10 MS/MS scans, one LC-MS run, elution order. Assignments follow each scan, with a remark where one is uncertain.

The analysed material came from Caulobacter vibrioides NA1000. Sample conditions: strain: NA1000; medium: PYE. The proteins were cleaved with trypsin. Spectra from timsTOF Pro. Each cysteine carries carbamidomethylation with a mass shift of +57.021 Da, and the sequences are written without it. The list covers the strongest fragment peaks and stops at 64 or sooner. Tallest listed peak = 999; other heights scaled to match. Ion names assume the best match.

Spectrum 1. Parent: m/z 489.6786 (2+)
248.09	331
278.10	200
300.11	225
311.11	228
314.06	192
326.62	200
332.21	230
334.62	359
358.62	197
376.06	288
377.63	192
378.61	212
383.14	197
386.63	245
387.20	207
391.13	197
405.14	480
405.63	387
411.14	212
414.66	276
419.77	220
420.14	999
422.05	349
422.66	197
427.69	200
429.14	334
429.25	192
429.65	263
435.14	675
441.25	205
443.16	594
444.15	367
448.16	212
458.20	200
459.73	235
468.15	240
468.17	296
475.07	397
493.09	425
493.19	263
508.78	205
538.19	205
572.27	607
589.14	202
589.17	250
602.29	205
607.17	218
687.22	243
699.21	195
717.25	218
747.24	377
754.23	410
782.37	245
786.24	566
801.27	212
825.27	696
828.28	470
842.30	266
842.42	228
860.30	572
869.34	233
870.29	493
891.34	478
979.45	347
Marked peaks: no ion series assigned
Call: unassigned
Neutral mass: 977.343 Da

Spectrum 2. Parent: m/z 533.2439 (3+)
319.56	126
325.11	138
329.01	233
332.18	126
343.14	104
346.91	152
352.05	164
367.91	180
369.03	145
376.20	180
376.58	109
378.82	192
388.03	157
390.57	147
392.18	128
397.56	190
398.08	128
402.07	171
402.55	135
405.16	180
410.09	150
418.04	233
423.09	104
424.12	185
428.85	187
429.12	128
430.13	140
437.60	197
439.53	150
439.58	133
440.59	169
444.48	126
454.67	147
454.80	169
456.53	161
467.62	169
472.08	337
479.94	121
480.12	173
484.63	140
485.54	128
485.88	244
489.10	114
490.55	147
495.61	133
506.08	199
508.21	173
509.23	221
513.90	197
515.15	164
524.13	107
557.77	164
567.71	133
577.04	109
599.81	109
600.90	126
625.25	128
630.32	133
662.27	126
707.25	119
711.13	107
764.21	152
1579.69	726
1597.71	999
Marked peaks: no ion series assigned
Call: not identified
Neutral mass: 1596.710 Da

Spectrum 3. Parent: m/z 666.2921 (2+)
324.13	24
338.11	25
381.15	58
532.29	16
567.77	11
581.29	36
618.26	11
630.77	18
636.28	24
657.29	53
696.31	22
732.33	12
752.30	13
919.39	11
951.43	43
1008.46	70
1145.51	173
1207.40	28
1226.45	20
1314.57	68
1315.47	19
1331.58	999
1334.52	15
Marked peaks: no ion series assigned
Call: unidentified
Neutral mass: 1330.570 Da

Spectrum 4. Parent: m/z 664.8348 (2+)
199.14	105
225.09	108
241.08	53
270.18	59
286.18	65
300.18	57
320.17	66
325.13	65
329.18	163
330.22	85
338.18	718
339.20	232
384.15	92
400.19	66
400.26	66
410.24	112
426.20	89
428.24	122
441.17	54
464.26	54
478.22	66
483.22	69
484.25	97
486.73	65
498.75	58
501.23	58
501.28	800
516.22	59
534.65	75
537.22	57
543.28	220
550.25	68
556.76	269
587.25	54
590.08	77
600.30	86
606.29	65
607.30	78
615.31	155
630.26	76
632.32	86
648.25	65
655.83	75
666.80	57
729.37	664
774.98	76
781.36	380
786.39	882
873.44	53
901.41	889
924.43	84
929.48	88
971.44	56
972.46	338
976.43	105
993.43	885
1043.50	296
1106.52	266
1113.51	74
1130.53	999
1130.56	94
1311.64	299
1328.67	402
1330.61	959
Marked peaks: no ion series assigned
Call: no peptide assigned
Neutral mass: 1327.655 Da

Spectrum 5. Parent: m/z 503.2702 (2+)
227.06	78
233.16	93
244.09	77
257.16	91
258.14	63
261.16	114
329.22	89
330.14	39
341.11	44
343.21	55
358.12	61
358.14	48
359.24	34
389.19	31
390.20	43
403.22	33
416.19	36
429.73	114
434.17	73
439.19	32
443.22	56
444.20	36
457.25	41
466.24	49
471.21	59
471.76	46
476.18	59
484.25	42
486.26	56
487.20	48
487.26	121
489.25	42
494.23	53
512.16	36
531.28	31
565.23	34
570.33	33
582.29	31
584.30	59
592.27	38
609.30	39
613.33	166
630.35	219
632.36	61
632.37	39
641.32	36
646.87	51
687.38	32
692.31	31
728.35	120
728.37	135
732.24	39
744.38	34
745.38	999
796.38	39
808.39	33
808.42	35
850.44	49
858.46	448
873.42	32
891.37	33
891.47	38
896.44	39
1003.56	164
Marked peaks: no ion series assigned
Call: unidentified
Neutral mass: 1004.526 Da

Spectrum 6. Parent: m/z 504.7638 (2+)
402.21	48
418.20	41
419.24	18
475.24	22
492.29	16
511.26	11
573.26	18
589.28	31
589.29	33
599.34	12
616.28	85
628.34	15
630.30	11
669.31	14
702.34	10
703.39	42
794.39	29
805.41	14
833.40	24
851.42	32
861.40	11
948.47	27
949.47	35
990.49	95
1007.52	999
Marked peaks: no ion series assigned
Call: none found
Neutral mass: 1007.513 Da
Seems to contain ions of: RGFNNPFR/2 at m/z 504.26, with y3 419.24, b4 475.24, y6 794.39, b7 833.40, y7 851.42

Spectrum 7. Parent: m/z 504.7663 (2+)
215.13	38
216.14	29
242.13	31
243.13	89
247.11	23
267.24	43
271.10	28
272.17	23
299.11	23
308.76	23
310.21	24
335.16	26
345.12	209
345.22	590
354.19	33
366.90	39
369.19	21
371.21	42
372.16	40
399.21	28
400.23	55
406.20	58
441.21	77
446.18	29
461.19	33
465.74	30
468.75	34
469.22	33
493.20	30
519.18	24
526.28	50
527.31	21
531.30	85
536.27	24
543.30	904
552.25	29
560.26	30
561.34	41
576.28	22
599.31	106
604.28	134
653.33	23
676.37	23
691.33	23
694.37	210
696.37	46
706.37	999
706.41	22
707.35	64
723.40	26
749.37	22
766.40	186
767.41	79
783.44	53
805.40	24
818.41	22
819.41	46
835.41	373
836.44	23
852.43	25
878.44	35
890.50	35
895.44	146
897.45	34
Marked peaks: no ion series assigned
Call: no reliable match
Neutral mass: 1007.518 Da

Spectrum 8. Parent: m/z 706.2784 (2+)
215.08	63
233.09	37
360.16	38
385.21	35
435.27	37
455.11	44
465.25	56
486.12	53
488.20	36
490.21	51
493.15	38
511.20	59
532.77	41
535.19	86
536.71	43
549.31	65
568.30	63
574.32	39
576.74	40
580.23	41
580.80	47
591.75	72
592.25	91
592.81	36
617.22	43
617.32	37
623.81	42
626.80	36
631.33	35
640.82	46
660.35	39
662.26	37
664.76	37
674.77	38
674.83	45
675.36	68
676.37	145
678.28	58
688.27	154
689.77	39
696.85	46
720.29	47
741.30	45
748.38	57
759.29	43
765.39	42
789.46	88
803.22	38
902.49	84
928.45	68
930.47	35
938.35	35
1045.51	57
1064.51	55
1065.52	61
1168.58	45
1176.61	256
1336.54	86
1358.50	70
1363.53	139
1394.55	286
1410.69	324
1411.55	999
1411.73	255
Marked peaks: no ion series assigned
Call: no peptide assigned
Neutral mass: 1410.542 Da

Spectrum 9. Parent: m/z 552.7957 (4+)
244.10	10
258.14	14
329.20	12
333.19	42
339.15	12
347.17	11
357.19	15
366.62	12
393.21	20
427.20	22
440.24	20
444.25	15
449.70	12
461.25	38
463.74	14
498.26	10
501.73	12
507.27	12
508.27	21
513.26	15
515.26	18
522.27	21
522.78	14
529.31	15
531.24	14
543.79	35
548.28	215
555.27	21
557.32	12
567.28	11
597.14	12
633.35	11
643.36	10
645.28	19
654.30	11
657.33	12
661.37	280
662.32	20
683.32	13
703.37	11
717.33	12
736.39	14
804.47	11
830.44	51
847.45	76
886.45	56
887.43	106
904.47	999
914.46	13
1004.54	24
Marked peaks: no ion series assigned
Call: unassigned
Neutral mass: 2207.154 Da
Seems to contain ions of: TVGWISQWK/2 at m/z 552.80, with b3 258.14, y3 461.25, y4 548.28, y5 661.37, y7 904.47

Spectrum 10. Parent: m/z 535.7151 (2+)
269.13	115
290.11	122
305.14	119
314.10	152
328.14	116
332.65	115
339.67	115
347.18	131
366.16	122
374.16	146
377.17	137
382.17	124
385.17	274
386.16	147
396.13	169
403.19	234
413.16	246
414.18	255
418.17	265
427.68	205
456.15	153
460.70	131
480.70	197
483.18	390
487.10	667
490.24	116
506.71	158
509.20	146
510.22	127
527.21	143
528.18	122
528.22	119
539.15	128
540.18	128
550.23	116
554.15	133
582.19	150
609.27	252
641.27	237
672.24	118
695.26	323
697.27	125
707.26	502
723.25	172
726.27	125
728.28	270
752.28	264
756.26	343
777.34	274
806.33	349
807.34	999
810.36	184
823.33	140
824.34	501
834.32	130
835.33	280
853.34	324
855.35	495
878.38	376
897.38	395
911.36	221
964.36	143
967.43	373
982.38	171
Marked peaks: no ion series assigned
Call: no confident match
Neutral mass: 1069.416 Da